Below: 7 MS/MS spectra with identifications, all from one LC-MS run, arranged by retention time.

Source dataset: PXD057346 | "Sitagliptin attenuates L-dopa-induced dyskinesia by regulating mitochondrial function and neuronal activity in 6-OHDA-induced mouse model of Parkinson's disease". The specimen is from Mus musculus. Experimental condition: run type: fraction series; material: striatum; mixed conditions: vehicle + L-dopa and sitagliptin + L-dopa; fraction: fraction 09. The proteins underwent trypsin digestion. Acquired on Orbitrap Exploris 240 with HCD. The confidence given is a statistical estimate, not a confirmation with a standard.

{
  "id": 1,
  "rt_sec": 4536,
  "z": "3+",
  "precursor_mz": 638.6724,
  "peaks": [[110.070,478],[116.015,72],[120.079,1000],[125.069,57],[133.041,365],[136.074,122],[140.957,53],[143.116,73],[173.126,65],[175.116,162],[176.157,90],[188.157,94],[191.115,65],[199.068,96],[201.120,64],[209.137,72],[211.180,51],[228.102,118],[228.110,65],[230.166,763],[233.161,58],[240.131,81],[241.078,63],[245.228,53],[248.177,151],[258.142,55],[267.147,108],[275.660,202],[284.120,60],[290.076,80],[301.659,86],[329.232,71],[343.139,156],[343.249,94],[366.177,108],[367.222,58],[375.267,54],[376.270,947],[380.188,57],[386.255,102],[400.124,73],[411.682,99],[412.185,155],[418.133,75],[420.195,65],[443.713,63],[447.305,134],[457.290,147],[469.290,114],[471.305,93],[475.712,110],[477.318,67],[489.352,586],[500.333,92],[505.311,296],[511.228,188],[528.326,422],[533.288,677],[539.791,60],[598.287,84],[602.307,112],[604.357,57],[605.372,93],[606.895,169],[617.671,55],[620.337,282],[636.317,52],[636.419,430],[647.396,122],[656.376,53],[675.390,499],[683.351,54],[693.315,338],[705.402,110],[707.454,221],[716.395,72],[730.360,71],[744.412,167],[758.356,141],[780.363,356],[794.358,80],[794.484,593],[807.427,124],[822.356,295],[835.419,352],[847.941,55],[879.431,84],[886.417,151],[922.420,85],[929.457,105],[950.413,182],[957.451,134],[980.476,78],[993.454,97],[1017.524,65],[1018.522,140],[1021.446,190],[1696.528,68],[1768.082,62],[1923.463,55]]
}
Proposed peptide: [TMT6plex]-VGM[Oxidation]C[Carbamidomethyl]EQAVSAFLK[TMT6plex]
ID confidence: confident, 99%
Annotated peaks:
120.079 → immonium F
376.270 → y1
230.166 → tag ion
533.288 → b3
794.484 → y5
489.352 → y2
636.419 → y3
133.041 → immonium C(cam)
693.315 → b4
822.356 → b5
707.454 → y4
1021.446 → b7
950.413 → b6
886.417 → b6-CH4SO
758.356 → b5-CH4SO
957.451 → b7-CH4SO
469.290 → b3-CH4SO
386.255 → b2
993.454 → a7
922.420 → a6
240.131 → internal AVS-H2O
794.358 → a5
418.133 → internal C[Carbamidomethyl]EQ
400.124 → internal C[Carbamidomethyl]EQ-H2O
329.232 → b1
258.142 → internal AVS
Probably mixed in: [TMT6plex]-LNAFC[Carbamidomethyl]VTVC[Carbamidomethyl]DEK[TMT6plex] [z=3] - b2 457.290, y2 505.311, b3 528.326, y3 620.337, b4 675.390, y4 780.363, b5 835.419, y5 879.431, y6 980.476

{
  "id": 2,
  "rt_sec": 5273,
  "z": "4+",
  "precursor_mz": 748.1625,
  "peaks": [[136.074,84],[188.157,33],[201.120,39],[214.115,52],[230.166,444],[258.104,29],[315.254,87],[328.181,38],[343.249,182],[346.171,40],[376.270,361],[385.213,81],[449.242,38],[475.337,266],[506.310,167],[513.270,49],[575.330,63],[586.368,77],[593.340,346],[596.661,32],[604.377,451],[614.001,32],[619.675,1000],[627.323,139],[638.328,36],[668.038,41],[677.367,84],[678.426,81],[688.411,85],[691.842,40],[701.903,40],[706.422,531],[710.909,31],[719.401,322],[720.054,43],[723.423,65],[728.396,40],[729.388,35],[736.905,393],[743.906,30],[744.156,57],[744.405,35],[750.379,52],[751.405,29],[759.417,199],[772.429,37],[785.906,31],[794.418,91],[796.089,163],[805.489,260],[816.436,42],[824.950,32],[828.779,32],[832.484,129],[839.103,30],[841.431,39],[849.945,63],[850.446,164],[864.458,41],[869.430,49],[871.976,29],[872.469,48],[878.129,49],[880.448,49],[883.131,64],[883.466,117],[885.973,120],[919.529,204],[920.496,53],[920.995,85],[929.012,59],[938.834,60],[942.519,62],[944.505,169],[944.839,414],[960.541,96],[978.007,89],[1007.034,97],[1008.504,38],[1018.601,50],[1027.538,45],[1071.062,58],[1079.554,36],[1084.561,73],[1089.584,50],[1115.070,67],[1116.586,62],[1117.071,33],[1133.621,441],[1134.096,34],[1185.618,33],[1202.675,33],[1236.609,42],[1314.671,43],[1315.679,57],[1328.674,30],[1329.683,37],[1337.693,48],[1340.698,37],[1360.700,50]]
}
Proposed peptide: [TMT6plex]-LYSLVNVDLRDNRIEQLDEVK[TMT6plex]
ID confidence: confident, 99%
Annotated peaks:
619.675 → y13 3+
706.422 → b4
604.377 → y3
230.166 → tag ion
1133.621 → b8
736.905 → y10 2+
376.270 → y1
593.340 → b3
719.401 → y4
475.337 → y2
805.489 → b5
919.529 → b6
759.417 → b11 2+
343.249 → b1
506.310 → b2
796.089 → b18 3+
832.484 → y5
885.973 → b13-NH3 2+
883.466 → y20 3+ M+1
1007.034 → b15-NH3 2+
960.541 → y6
794.418 → y11 2+
978.007 → y14-NH3 2+
315.254 → a1
920.995 → y13-NH3 2+ M+1
688.411 → b4-H2O
677.367 → b15 3+
136.074 → immonium Y
678.426 → a4
385.213 → internal DLR
586.368 → y3-H2O
1084.561 → y16-NH3 2+
883.131 → y20 3+
575.330 → b3-H2O
942.519 → b14-NH3 2+
1116.586 → b8-NH3
929.012 → y13 2+
1071.062 → b16-NH3 2+
744.156 → precursor-NH3 4+ M+1
1315.679 → y20-NH3 2+
920.496 → y13-NH3 2+
214.115 → internal VN
1018.601 → b7
1089.584 → y7
513.270 → internal NRIE
872.469 → y12 2+
1027.538 → y15-NH3 2+
720.054 → b16 3+
816.436 → b12 2+
728.396 → y10-NH3 2+
701.903 → b10 2+
201.120 → internal SL
328.181 → internal VDL
744.405 → precursor-NH3 4+ M+2
1134.096 → y17-NH3 2+
1202.675 → y8
828.779 → y19 3+
596.661 → b13 3+
785.906 → y11-NH3 2+
839.103 → b19 3+
743.906 → precursor-NH3 4+
258.104 → internal EQ

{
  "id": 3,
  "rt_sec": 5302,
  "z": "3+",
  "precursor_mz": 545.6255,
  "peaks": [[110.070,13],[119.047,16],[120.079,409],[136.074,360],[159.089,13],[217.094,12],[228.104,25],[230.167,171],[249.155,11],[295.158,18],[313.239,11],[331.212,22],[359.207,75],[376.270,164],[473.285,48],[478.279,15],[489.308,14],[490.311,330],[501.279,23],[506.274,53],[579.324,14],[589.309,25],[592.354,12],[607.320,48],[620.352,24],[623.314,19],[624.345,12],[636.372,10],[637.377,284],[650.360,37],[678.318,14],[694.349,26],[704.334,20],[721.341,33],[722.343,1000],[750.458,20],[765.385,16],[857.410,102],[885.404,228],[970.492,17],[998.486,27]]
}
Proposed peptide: [TMT6plex]-EFTDYLFNK[TMT6plex]
ID confidence: confident, 99%
Annotated peaks:
722.343 → b4
120.079 → immonium F
136.074 → immonium Y
490.311 → y2
637.377 → y3
885.404 → b5
230.167 → tag ion
376.270 → y1
857.410 → a5
359.207 → b1
506.274 → b2
473.285 → y2-NH3
607.320 → b3
998.486 → b6
694.349 → a4
589.309 → b3-H2O
620.352 → y3-NH3
331.212 → a1
750.458 → y4
704.334 → b4-H2O
970.492 → a6
478.279 → a2
579.324 → a3

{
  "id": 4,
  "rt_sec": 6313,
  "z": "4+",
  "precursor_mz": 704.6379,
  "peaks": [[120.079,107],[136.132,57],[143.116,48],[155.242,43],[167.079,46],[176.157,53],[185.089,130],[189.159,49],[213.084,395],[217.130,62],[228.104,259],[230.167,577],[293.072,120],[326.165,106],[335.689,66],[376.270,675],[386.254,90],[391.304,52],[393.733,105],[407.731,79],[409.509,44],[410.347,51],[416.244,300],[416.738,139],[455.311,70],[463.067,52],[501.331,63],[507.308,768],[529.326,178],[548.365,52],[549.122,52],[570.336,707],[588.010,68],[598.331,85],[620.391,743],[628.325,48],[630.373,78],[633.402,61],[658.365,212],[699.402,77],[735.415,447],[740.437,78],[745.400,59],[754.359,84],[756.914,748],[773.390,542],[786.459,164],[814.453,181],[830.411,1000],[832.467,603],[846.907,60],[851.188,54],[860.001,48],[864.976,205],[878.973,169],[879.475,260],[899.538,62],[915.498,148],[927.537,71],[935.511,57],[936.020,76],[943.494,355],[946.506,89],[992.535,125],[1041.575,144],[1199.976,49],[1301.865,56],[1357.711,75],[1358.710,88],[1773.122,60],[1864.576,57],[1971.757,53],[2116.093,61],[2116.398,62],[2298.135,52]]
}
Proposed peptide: [TMT6plex]-WIEDGIPK[TMT6plex]DPFLNPDLMK[TMT6plex]
ID confidence: confident, 99%
Annotated peaks:
830.411 → b5
507.308 → y2
756.914 → b9 2+
620.391 → y3
570.336 → internal PK[TMT6plex]D
376.270 → y1
832.467 → y5
230.167 → tag ion
773.390 → b4
735.415 → y4
213.084 → internal DP
943.494 → b6
416.244 → b1
879.475 → b11 2+ M+1
658.365 → b3
814.453 → y5-H2O
529.326 → b2
878.973 → b11 2+
915.498 → a6
1041.575 → y7-H2O
416.738 → y5 2+
185.089 → internal DP-CO
992.535 → b13 2+
120.079 → immonium F
326.165 → internal PDL
946.506 → y6
407.731 → y5-H2O 2+
630.373 → a3
699.402 → b8 2+
936.020 → b12 2+ M+1
927.537 → internal PK[TMT6plex]DPFL
455.311 → internal PK[TMT6plex]
501.331 → a2
745.400 → a4
935.511 → b12 2+

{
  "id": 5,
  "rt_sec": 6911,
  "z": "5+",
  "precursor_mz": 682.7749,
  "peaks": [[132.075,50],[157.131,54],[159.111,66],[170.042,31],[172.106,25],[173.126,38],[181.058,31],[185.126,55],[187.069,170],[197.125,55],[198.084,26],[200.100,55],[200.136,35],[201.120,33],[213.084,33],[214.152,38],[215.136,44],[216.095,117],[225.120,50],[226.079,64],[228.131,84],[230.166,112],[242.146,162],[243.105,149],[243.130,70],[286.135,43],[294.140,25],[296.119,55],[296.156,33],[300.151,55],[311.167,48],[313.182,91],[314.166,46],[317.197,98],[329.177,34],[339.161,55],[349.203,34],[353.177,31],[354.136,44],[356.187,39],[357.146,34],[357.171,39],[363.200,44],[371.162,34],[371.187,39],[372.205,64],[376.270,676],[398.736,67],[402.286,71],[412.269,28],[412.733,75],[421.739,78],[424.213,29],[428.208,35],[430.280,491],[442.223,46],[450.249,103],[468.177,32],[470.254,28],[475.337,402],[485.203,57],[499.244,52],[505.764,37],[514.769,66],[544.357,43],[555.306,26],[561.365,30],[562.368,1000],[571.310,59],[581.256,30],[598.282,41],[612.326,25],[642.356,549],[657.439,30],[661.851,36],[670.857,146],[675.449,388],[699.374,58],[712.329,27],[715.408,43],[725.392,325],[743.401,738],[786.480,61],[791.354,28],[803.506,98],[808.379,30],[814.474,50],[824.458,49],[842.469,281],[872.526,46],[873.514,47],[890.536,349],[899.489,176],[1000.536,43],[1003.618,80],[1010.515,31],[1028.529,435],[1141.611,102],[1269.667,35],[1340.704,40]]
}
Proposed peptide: [TMT6plex]-SIPDTVGELQAIELNLNQNQISQLSVK[TMT6plex]
ID confidence: confident, 99%
Annotated peaks:
562.368 → y3
743.401 → b5
376.270 → y1
642.356 → b4
430.280 → b2
1028.529 → b8
475.337 → y2
675.449 → y4
890.536 → y6
725.392 → b5-H2O
842.469 → b6
899.489 → b7
187.069 → internal GE
242.146 → internal LQ
243.105 → internal NQ
216.095 → internal SQ
230.166 → tag ion
1141.611 → b9
317.197 → b1
803.506 → y5
313.182 → internal LQA
228.131 → internal LN
1003.618 → y7
402.286 → a2
243.130 → internal EL
786.480 → y5-NH3
485.203 → internal NQNQ
185.126 → internal AI
200.100 → internal QA
300.151 → internal GEL
339.161 → internal ELN-H2O
157.131 → internal AI-CO
225.120 → internal EL-H2O
814.474 → a6
824.458 → b6-H2O
311.167 → internal QIS-H2O
873.514 → y6-NH3
872.526 → y6-H2O
314.166 → internal AIE
442.223 → internal ELQA
215.136 → internal EL-CO
544.357 → y3-H2O
286.135 → internal VGE
1000.536 → a8
715.408 → a5
1340.704 → b11
371.187 → internal ELQ
357.171 → internal ELN
356.187 → internal LNQ
214.152 → internal LQ-CO
173.126 → internal TV-CO
1269.667 → b10
200.136 → internal LN-CO
428.208 → internal GELQ
329.177 → internal QIS
357.146 → internal NQN
371.162 → internal QNQ
296.156 → internal AIE-H2O
201.120 → internal TV
213.084 → internal PD
353.177 → internal ELQ-H2O
1010.515 → b8-H2O
657.439 → y4-H2O
470.254 → internal IELN
412.269 → b2-H2O
198.084 → internal SQ-H2O
172.106 → internal QA-CO

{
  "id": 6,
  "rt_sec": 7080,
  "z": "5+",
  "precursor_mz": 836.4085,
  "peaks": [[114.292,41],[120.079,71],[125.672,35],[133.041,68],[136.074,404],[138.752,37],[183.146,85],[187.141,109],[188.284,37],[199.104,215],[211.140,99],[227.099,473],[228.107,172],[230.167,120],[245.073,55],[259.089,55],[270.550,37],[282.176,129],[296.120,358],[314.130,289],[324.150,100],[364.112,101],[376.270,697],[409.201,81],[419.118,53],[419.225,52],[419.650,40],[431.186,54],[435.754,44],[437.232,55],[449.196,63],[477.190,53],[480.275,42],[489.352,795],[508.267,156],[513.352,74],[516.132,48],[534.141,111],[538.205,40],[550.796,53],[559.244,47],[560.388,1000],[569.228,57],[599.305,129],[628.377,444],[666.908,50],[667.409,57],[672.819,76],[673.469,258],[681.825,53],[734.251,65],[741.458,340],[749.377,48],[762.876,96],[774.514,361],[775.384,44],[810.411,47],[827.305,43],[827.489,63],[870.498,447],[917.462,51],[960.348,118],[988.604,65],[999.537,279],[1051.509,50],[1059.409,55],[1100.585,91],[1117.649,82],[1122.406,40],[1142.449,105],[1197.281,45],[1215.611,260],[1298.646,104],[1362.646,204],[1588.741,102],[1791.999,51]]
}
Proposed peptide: [TMT6plex]-GILDLEETDM[Oxidation]PEPLAPESYPESIC[Carbamidomethyl]EEDVTLALK[TMT6plex]
ID confidence: fairly confident, 90%
Annotated peaks:
560.388 → y3
489.352 → y2
376.270 → y1
227.099 → internal PE
870.498 → b6
628.377 → b4
136.074 → immonium Y
774.514 → y5
296.120 → internal PES-H2O
741.458 → b5
314.130 → internal PES
999.537 → b7
1215.611 → b9
673.469 → y4
199.104 → internal PE-CO
1362.646 → b10
508.267 → internal PEPLA
282.176 → internal PLA
230.167 → tag ion
534.141 → internal C[Carbamidomethyl]EED
1298.646 → b10-CH4SO
1588.741 → b12
364.112 → internal TDM[Oxidation]
324.150 → internal PEP
211.140 → internal PL
1100.585 → b8
183.146 → internal PL-CO
1117.649 → y8
513.352 → b3
133.041 → immonium C(cam)
988.604 → y7
245.073 → internal ED
437.232 → internal PEPL
259.089 → internal EE
419.118 → internal C[Carbamidomethyl]EE
477.190 → internal PESY

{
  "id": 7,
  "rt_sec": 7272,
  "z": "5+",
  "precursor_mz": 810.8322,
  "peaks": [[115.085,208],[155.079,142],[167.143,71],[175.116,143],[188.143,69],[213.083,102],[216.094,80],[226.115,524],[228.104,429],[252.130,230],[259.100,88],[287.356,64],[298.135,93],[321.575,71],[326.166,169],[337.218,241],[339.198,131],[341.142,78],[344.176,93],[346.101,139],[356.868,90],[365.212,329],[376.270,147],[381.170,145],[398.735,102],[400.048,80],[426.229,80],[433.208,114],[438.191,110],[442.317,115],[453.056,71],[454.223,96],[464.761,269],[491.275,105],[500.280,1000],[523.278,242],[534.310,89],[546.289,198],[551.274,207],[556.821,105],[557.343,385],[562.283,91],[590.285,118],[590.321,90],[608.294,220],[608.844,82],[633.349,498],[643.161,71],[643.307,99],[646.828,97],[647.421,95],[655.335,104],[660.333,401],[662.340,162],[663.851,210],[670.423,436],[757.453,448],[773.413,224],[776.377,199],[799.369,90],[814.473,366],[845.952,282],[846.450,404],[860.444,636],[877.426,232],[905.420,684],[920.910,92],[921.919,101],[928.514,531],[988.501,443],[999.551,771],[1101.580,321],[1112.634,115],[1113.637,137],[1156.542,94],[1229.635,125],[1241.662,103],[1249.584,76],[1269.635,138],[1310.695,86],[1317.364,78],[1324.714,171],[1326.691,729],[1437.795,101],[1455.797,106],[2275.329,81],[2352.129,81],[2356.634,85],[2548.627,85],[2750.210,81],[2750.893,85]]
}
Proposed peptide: [TMT6plex]-VLDLSGNALETLPPGEGLGPAEPPGLPQLQSLNLSGNR
ID confidence: fairly confident, 90%
Annotated peaks:
999.551 → b8
1326.691 → y12
860.444 → y8
928.514 → b7
226.115 → internal GPA
757.453 → b5
988.501 → y9
670.423 → b4
846.450 → y16 2+ M+1
660.333 → y6
557.343 → b3
814.473 → b6
365.212 → internal LPPG
1101.580 → y10
845.952 → y16 2+
252.130 → internal PPG
773.413 → y7
663.851 → y12 2+
551.274 → internal PPGEGL
546.289 → y5
1324.714 → b11-H2O
326.166 → internal LET-H2O
381.170 → internal PPGE
175.116 → y1
1113.637 → b9 M+1
339.198 → internal LPQ
1229.635 → y11
1112.634 → b9
442.317 → b2
433.208 → y4
438.191 → internal PPGEG
1455.797 → b12
655.335 → y12-NH3 2+
1437.795 → b12-H2O
643.307 → y6-NH3
454.223 → internal PGEGL
298.135 → internal PAE
344.176 → internal LET
590.321 → internal PPGLPQ
259.100 → internal SGN
341.142 → internal PGEG